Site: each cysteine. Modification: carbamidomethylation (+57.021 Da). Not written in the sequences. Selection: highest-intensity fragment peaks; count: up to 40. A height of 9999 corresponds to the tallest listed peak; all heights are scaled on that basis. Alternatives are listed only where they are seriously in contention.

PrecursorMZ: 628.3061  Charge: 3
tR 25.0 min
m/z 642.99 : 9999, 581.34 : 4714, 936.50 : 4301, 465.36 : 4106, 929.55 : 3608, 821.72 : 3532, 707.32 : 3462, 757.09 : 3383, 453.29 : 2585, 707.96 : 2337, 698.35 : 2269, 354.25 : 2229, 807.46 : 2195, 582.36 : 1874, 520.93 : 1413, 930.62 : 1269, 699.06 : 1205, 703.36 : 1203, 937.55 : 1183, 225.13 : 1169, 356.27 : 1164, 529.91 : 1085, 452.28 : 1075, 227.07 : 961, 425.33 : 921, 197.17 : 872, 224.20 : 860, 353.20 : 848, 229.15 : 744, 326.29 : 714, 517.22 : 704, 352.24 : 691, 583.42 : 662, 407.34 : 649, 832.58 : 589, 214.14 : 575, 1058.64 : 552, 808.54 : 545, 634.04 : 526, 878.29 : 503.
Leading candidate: QLEVEPEEPEGENKQK
Est. probability: 99%
Mods: none
Matched intensity: 78%
Bonds covered: 9 of 15
Protein match: Lon peptidase 1, mitochondrial (LONP1, A0AC11CB04)
Position in protein: 295-310
Protein's organism: Ovis aries
Order not fixed by the main ion series: P6-E7, G11-K16
Peaks accounted for: a2+ = 214.14, b2-H2O+ = 224.20, b2-NH3+ = 225.13, y6++ = 352.24, b3-H2O+ = 353.20, b3-NH3+ = 354.25, b4-H2O+ = 452.28, b4-NH3+ = 453.29, y8++ = 465.36, y9-H2O++ = 520.93, y9++ = 529.91, b5-H2O+ = 581.34, b5-H2O+ M+1 = 582.36, y11-H2O++ = 634.04, y11++ = 642.99, y12-H2O++ = 698.35, y6+ = 703.36, y12++ = 707.32, y13++ = 757.09, b7-H2O+ = 807.46, b7-H2O+ M+1 = 808.54, y14++ = 821.72, y7+ = 832.58, y15++ = 878.29, y8+ = 929.55, y8+ M+1 = 930.62, y9+ = 1058.64

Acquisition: Sample origin: Ovis aries. Granulosa cells lysed in SDS buffer; 50 µg protein run on SDS-PAGE, cut into 4 strips, in-gel reduced, alkylated, trypsin digested, C18 cleaned; nanoLC (C18, 90 min gradient) on LTQ Orbitrap Velos Pro, positive DDA top-20 CID. Recorded for this sample: strain: Ile-de-France; material: granulosa cells from preovulatory follicles; fraction: gel band 1. The digestion used trypsin. What were the spectra measured on? LTQ Orbitrap Velos. Fragment masses are of low resolution, good to about 0.5 m/z.